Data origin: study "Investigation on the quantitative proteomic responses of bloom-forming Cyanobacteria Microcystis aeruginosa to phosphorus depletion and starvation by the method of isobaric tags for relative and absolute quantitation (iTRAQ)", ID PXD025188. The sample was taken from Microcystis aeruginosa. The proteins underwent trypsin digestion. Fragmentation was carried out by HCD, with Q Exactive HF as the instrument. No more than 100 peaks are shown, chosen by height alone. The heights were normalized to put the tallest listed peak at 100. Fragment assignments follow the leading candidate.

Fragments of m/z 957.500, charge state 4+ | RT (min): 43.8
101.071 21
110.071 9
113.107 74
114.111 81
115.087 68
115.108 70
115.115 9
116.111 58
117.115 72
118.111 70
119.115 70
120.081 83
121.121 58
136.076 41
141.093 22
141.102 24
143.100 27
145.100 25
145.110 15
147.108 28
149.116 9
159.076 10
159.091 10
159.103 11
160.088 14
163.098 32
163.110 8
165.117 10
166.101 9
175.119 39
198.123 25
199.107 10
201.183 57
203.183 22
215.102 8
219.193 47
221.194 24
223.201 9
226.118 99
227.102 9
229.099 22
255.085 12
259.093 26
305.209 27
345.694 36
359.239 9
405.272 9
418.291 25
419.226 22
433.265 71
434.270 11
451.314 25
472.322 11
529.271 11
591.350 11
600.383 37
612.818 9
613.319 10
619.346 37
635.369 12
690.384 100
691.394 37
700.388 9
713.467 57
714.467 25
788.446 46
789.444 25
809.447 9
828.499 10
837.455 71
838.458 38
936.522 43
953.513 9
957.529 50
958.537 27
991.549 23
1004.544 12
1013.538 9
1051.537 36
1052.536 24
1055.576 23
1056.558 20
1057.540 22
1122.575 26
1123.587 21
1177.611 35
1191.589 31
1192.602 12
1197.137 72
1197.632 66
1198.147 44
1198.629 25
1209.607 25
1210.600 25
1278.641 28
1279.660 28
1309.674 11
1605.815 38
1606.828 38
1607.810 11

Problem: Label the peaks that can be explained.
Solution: y1 at 175.119; y3 at 359.239; y4 at 472.322; y6 at 600.383; y7 at 713.467; y8 at 828.499; y9 at 991.549; y11 at 1177.611; y12 at 1278.641; y15 at 1605.815; y19²⁺ at 1197.137; y21²⁺ at 1309.674; b1 at 433.265; b2 at 619.346; b3 at 690.384; b4 at 837.455; b5 at 936.522; b6 at 1051.537; b7 at 1122.575; b8 at 1209.607; b8-H2O at 1191.589; a1 at 405.272; a2 at 591.350; internal-AS at 159.076; internal-PQ-CO at 198.123; internal-PE-CO at 199.107; internal-VD at 215.102; internal-PQ at 226.118; internal-PE at 227.102; internal-PM at 229.099; internal-EE at 259.093; internal-PEEK(itraq8) at 788.446; imm Q at 101.071; imm Y at 136.076; imm W at 159.091; whole tag at 305.209; reporter at 113.107; reporter at 114.111; reporter at 115.108; reporter at 115.115; reporter at 116.111; reporter at 117.115; reporter at 118.111; reporter at 119.115; reporter at 121.121; b1 13C at 434.270; b3 13C at 691.394; y7 13C at 714.467; internal-PEEK(itraq8) 13C at 789.444; b4 13C at 838.458; b6 13C at 1052.536; b7 13C at 1123.587; b8-H2O 13C at 1192.602; y19²⁺ 13C at 1197.632; b8 13C at 1210.600; y15 13C at 1606.828

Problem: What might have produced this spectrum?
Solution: (itraq8)-QWAFVDASPQPEEK(itraq8)PMVTGEYDLGALIAR (99%)

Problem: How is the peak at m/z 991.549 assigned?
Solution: m/z 991.549 is y9: the last 9 residues (YDLGALIAR), charge 1+.

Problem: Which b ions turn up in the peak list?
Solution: b1, b2, b3, b4, b5, b6, b7 and b8.